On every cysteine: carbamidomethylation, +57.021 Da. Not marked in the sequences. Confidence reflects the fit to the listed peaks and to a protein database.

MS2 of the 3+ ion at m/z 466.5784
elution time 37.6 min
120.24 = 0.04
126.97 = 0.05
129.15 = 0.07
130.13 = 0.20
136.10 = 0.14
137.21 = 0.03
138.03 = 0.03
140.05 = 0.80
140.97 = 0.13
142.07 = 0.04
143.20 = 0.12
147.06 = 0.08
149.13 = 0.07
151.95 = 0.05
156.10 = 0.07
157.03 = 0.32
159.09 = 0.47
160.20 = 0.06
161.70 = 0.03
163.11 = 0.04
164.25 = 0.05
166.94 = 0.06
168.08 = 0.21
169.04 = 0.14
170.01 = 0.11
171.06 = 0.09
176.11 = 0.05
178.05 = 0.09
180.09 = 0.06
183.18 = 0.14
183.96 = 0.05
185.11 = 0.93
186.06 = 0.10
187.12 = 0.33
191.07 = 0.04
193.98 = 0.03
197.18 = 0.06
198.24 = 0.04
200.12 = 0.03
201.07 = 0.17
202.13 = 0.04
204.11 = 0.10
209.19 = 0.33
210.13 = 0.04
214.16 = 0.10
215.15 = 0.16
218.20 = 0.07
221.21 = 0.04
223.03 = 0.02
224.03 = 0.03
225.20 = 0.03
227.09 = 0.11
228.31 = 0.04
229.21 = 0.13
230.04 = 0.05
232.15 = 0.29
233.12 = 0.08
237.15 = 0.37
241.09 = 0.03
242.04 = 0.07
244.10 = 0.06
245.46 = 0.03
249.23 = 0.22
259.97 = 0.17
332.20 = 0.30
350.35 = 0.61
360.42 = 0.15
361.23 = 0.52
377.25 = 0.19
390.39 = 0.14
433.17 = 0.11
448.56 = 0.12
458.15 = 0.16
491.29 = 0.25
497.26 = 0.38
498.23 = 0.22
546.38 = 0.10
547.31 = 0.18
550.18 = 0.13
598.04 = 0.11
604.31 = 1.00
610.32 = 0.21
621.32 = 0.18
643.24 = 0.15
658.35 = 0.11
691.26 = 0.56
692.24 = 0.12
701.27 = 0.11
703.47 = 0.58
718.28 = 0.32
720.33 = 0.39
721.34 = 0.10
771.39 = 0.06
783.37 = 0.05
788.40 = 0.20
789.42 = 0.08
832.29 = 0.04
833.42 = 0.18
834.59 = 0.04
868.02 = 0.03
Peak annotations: {"y1-18": 157.03, "a2": 209.19, "b2": 237.15, "b4(2+)": 249.23, "b3-18": 332.20, "b3": 350.35, "y3": 361.23, "b4": 497.26, "y5": 547.31, "y6": 604.31, "b5": 610.32, "y7": 691.26, "y7 13C": 692.24, "y8-17": 771.39, "y8": 788.40, "y8 13C": 789.42, "b8-18": 833.42, "b8-18 13C": 834.59}
ID: HVIM[Oxidation]LPSGADSVR
Match probability: 99%
Not ruled out: none found
Formula: C59H100N18O19S
Calculated mass: 1396.7133 Da
Explained intensity: 35%
Protein match: L-lysine-epsilon aminotransferase (lat, I7FH82)
Protein positions: 416-428
Taxon: Mycolicibacterium smegmatis
Measured neutral mass: 1396.713 Da

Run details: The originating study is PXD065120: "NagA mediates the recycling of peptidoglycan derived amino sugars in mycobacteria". Taxonomy: Mycolicibacterium smegmatis. Recorded for this sample: material: whole cells; medium: Middlebrook 7H9; time: mid-exponential phase (OD600 0.8); genotype: nagA deletion mutant. The protease here was trypsin. These spectra were measured on Orbitrap Fusion. Fragments were measured at unit resolution, so match them within 0.5 m/z.